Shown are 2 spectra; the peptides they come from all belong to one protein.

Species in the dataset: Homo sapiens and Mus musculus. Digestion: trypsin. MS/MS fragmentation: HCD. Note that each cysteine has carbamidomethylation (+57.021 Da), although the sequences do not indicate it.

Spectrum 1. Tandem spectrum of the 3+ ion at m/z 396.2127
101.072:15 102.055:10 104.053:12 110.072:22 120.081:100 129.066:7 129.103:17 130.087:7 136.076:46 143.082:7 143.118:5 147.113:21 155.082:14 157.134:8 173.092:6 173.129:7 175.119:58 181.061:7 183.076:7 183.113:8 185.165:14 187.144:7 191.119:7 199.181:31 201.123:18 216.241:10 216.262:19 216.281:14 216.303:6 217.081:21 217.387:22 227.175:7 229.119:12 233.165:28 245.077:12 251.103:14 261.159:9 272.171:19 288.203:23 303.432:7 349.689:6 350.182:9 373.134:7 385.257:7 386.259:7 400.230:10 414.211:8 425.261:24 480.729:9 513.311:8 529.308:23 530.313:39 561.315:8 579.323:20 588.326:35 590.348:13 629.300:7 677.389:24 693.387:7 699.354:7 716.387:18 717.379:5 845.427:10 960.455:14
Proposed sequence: ILDEQYHIR
ID confidence: very high, 99%
Fragment ions:
mz,ion
101.072,immonium Q
102.055,immonium E
110.072,immonium H
136.076,immonium Y
175.119,y1
199.181,a2
227.175,b2
288.203,y2
350.182,y5-NH3^2
373.134,int. DEQ
414.211,y6-H2O^2
425.261,y3
480.729,y7^2
588.326,y4
699.354,y5-NH3
716.387,y5
845.427,y6
960.455,y7

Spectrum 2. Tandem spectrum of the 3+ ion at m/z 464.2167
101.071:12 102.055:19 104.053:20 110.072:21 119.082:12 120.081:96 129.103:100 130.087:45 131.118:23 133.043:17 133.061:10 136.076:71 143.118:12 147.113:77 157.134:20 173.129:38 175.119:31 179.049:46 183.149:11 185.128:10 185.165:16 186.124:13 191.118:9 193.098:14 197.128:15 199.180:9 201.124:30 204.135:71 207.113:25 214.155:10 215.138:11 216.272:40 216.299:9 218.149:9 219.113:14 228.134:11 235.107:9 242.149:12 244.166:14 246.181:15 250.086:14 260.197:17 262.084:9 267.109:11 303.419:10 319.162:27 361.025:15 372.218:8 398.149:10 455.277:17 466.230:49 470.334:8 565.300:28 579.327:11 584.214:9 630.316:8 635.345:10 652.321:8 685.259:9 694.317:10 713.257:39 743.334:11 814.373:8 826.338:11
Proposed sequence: MEHEGEIVFDGK
ID confidence: very high, 99%
Fragment ions:
mz,ion
102.055,immonium E
104.053,immonium M
110.072,immonium H
120.081,immonium F
129.103,y1-H2O
130.087,y1-NH3
147.113,y1
186.124,y2-H2O
204.135,y2
319.162,y3
398.149,b3
466.230,y4
565.300,y5
584.214,b5
685.259,a6
713.257,b6
826.338,b7

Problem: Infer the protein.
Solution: Apolipoprotein B-100 (Apob, E9Q414, Mus musculus).